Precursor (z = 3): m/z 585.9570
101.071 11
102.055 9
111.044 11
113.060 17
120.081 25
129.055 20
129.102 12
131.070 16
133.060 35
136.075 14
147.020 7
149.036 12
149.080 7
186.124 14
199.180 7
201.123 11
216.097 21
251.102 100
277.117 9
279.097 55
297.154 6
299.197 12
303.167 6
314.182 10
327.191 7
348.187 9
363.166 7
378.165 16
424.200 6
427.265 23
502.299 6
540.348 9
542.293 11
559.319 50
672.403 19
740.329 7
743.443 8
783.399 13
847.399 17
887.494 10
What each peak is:
m/z 133.060: y1
m/z 502.299: y4
m/z 559.319: y5
m/z 672.403: y6
m/z 743.443: y7
m/z 887.494: y9
m/z 279.097: b2
m/z 378.165: b3
m/z 740.329: b6
m/z 542.293: y5-NH3
m/z 251.102: a2
m/z 186.124: internal-GK
m/z 216.097: internal-SQ
m/z 277.117: internal-FE
m/z 314.182: internal-GKQ
m/z 363.166: internal-SQF
m/z 427.265: internal-LGKQ
m/z 101.071: Q immonium
m/z 102.055: E immonium
m/z 120.081: F immonium
m/z 136.075: Y immonium
Leading candidate: DYVSQFEGSALGKQLN
Probability correct: 99%
Modified residues: none
Error: +0.9 ppm
Backbone bonds with an ion: 9 of 15
Protein's organism: Homo sapiens
Measured neutral mass: 1754.849 Da

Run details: Derived from Homo sapiens. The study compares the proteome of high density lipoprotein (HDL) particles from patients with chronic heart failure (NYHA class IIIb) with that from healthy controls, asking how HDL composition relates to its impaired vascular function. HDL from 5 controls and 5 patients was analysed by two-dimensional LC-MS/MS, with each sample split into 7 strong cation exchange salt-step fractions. Recorded for this sample: material: high density lipoprotein (HDL) particles; clinical group: chronic heart failure, NYHA class IIIb; fraction: SCX salt step 10 mM; method: 2D SCX/RP LC-MS/MS, Q Exactive. The peptide ions were fragmented by HCD.